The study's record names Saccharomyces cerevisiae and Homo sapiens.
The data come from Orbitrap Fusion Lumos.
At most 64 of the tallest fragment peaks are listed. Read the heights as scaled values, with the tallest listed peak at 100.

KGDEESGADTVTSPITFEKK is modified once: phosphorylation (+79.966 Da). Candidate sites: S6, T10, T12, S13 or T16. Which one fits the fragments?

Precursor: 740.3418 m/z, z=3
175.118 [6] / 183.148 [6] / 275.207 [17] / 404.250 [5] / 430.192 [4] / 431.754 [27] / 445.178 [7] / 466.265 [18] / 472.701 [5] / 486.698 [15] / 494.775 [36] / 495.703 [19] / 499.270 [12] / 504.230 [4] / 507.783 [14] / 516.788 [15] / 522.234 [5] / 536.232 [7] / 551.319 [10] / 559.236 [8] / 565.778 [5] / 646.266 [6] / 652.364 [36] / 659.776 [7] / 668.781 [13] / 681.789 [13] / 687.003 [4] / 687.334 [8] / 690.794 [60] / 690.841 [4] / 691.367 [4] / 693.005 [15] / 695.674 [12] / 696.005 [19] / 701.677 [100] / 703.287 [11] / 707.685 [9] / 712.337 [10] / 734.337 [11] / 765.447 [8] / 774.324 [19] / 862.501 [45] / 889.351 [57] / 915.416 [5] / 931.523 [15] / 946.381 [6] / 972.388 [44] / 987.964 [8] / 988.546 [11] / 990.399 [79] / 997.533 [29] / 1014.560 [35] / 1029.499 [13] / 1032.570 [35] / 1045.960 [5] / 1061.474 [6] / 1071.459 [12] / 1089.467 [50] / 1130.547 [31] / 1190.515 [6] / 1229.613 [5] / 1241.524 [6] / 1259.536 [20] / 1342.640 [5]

S13 bears the modification, and the peptide is KGDEESGADTVTS[+79.9663]PITFEKK. Ion evidence (y8 at 1029.499 and b12 at 1190.515) fits S13, not T12. ion(s): b10 at 990.399, b11 at 1089.467 and y9 at 1130.547 | fits: S13 | does not fit: T10. The site that agrees with y7²⁺ at 431.754, y5 at 652.364 and y7 at 862.501 is S13 and not T16.

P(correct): 99%
Ions assigned: y2 275.207 | y3 404.250 | b4 430.192 | y7²⁺ 431.754 | b9²⁺ 445.178 | y8-H3PO4²⁺ 466.265 | b10-H2O²⁺ 486.698 | b10²⁺ 495.703 | y9-H3PO4²⁺ 516.788 | b11-H2O²⁺ 536.232 | y4 551.319 | b5 559.236 | y9²⁺ 565.778 | b6 646.266 | y5 652.364 | b7 703.287 | parent-H3PO4³⁺ 707.685 | parent-H2O³⁺ 734.337 | y6 765.447 | b8 774.324 | y7 862.501 | b9 889.351 | y8-H3PO4 931.523 | b10-H2O 972.388 | b19-H3PO4²⁺ 987.964 | b10 990.399 | y8 1029.499 | y9-H3PO4 1032.570 | y19²⁺ 1045.960 | a11 1061.474 | b11-H2O 1071.459 | b11 1089.467 | y9 1130.547 | b12 1190.515 | y10 1229.613 | b13-H3PO4 1259.536